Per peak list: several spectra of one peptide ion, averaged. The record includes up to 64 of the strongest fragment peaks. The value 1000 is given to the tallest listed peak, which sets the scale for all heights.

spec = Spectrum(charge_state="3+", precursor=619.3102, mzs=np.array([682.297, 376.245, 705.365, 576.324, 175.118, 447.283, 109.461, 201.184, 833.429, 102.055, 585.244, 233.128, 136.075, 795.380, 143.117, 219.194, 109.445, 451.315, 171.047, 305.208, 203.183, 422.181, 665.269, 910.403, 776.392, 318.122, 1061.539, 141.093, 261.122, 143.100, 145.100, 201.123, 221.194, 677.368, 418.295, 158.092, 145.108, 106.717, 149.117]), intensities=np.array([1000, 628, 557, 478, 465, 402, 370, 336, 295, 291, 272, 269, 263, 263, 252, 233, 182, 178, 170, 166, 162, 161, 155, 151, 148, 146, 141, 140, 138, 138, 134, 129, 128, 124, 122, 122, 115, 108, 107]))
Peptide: [iTRAQ8plex]-AAEEAGLDLPYSC[Carbamidomethyl]R
How sure: 0.50
Other candidates: [iTRAQ8plex]-AAEEAGIDLPYSC[Carbamidomethyl]R (0.50)
Fragment ions (first sequence): 175.118 -> y(1), 422.181 -> y(3), 585.244 -> y(4), 682.297 -> y(5), 795.380 -> y(6), 910.403 -> y(7), 376.245 -> b(1), 447.283 -> b(2), 576.324 -> b(3), 705.365 -> b(4), 833.429 -> b(6), 1061.539 -> b(8), 158.092 -> y(1)-NH3, 318.122 -> y(2)-NH3, 665.269 -> y(5)-NH3, 677.368 -> a(4), 233.128 -> internal-PY-CO, 261.122 -> internal-PY, 102.055 -> imm. E, 136.075 -> imm. Y, 305.208 -> tag ion

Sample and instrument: Sampled organism(s): Arabidopsis thaliana. Fragmentation technique: HCD.